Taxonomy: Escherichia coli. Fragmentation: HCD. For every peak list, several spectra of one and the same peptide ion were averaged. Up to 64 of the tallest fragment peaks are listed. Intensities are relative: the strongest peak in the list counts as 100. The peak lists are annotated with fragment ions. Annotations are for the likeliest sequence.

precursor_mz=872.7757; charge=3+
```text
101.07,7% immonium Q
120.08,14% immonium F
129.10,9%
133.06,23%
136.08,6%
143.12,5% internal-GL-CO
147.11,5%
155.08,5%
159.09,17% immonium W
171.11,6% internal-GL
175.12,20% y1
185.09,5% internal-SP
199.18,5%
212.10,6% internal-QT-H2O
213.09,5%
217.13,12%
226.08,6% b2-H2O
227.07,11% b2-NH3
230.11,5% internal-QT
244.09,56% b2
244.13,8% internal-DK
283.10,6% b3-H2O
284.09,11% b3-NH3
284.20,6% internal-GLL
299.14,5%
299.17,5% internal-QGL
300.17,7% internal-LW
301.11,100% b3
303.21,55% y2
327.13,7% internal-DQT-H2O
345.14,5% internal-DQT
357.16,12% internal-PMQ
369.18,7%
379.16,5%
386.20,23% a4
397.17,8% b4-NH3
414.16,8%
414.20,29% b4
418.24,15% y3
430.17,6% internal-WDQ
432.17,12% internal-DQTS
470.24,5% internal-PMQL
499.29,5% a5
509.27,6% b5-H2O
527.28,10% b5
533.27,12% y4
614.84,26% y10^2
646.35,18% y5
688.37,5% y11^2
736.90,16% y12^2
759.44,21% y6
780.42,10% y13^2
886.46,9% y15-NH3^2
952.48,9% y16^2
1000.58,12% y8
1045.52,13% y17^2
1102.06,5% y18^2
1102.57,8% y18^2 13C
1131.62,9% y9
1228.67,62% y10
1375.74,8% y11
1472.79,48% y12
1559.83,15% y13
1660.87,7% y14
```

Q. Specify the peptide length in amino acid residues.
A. Its length is 22 residues.

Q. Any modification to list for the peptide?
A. No, there is none to report.

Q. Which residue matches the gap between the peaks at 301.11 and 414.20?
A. A gap of 113.09 fits leucine or isoleucine (L/I), residue mass 113.08.

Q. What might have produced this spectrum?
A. DQGLLWDQTSPFPMQLLLDDKR
Match confidence: 0.99
Also possible: none found

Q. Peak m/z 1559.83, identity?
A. m/z 1559.83 represents y13, namely the last 13 residues (SPFPMQLLLDDKR), charge 1+.

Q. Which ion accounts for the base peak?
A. It is b3 at m/z 301.11: the first 3 residues (DQG), charge 1+.

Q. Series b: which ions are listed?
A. b2, b3, b4 and b5.

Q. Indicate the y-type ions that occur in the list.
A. y1, y2, y3, y4, y5, y6, y8, y9, y10, y11, y12, y13, y14, y16, y17 and y18.